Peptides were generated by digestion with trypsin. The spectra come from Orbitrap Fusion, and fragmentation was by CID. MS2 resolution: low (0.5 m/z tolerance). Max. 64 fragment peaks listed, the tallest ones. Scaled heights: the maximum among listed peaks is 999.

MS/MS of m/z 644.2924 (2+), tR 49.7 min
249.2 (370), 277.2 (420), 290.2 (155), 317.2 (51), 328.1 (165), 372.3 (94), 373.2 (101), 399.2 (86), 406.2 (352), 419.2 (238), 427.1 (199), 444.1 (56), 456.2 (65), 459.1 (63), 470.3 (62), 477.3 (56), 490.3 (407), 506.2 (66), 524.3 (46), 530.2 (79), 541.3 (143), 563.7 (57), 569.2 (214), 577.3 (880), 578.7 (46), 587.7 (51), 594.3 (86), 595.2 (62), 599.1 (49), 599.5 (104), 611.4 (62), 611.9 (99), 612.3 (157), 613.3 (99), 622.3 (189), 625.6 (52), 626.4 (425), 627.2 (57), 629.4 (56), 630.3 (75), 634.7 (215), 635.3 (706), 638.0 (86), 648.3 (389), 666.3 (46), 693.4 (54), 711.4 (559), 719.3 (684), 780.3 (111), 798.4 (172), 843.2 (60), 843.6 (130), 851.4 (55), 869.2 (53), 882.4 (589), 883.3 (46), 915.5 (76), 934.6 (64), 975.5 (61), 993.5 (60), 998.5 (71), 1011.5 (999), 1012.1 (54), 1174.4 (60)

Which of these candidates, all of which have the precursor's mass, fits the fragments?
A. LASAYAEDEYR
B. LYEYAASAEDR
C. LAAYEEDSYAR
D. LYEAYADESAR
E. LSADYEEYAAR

Result: B, LYEYAASAEDR. b and y ions matched in the spectrum: 5 for A, 18 for B, 5 for C, 11 for D and 3 for E.

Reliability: 0.99
Marked peaks: 290.2: y2 +DR | 419.2: y3 +E | 490.3: y4 +A | 577.3: y5 +S | 648.3: y6 +A | 719.3: y7 +A | 882.4: y8 +Y | 1011.5: y9 +E | 506.2: y9²⁺ | 587.7: y10²⁺ +Y | 277.2: b2 +LY | 406.2: b3 +E | 569.2: b4 +Y | 711.4: b6 +AA | 798.4: b7 +S | 998.5: b9 +AE | 630.3: y6-H2O | 993.5: y9-H2O | 622.3: b5-H2O | 693.4: b6-H2O | 780.3: b7-H2O | 851.4: b8-H2O | 249.2: a2 | 541.3: a4 | 612.3: a5 | 635.3: precursor-H2O²⁺ | 883.3: y8 13C